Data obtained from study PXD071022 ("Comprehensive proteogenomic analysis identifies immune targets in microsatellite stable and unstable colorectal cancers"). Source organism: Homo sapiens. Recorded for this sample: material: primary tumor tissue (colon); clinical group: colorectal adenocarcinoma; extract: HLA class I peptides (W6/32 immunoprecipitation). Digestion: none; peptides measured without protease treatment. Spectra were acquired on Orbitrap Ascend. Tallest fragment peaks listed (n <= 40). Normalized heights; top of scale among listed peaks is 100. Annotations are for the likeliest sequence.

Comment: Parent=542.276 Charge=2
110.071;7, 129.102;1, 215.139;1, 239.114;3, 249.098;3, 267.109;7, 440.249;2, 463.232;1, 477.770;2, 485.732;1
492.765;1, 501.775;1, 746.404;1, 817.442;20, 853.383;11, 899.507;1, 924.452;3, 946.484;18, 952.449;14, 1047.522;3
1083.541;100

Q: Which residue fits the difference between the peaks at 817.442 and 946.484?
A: The interval measures 129.042 and matches glutamate (E), residue mass 129.043.

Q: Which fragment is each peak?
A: 110.071 imm(H) | 239.114 a2 | 249.098 b2-H2O | 267.109 b2 | 746.404 y6 | 817.442 y7 | 853.383 b7 | 924.452 a8 | 946.484 y8 | 952.449 b8 | 1083.541 p

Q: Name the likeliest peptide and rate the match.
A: HEAERTEVL - 99%

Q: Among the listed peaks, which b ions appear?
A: b2, b7 and b8.

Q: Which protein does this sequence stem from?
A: Centrobin (CNTROB, Q8N137), residues 249 to 257.

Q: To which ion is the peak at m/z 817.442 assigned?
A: Peak m/z 817.442 -> y7: the last 7 residues (AERTEVL), charge 1+.